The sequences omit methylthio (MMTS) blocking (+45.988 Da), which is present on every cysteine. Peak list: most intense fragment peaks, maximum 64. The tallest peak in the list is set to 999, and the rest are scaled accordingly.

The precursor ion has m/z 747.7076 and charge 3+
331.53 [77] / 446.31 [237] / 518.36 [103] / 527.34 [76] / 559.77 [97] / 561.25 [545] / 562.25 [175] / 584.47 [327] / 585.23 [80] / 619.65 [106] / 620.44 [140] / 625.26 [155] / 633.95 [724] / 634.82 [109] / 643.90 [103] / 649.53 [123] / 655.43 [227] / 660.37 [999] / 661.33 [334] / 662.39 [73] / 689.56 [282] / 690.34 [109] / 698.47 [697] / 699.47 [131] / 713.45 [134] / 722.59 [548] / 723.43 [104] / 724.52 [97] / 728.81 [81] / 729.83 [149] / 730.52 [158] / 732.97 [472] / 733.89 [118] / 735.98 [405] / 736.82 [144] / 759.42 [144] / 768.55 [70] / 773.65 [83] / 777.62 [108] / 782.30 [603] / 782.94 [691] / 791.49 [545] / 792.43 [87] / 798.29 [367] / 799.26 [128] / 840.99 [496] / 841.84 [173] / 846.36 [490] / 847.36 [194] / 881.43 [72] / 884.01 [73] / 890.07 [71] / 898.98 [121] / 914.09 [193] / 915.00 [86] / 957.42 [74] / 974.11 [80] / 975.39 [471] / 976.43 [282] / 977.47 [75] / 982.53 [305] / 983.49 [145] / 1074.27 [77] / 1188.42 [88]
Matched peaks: 446.31 is y4; 561.25 is y5; 660.37 is y6; 759.42 is y7; 846.36 is y8; 975.39 is y9; 722.59 is y14^2+; 914.09 is y17^2+; 655.43 is y18^3+; 798.29 is b6; 527.34 is b9^2+; 584.47 is b10^2+; 633.95 is b11^2+; 698.47 is b12^2+; 957.42 is y9-H2O; 713.45 is y14-H2O^2+; 732.97 is b13-H2O^2+; 982.53 is y18^2+ or b8; 799.26 is b6 isotope; 847.36 is y8 isotope; 976.43 is y9 isotope
Possible sequences: {"NYHFVHPSANVESVVN(+0.98)GTIR": 0.98}
PTMs: deamidation on N16 | Elemental formula: C99H149N29O31 | Matched intensity: 51% | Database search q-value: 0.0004 | From protein: Multifunctional fusion protein (BEMITA_LOCUS764, A0A7S5HGP2) | Organism: Bemisia tabaci | Stretches of unproven order: N1-Y2, F4-H6, P7-A9, G17-R20

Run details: This one is from Bemisia tabaci. Sample details: material: whole adult insects; medium: cotton seedlings. The digestion used trypsin. The instrument used was LTQ Orbitrap Velos. Fragment tolerance: 0.5 m/z.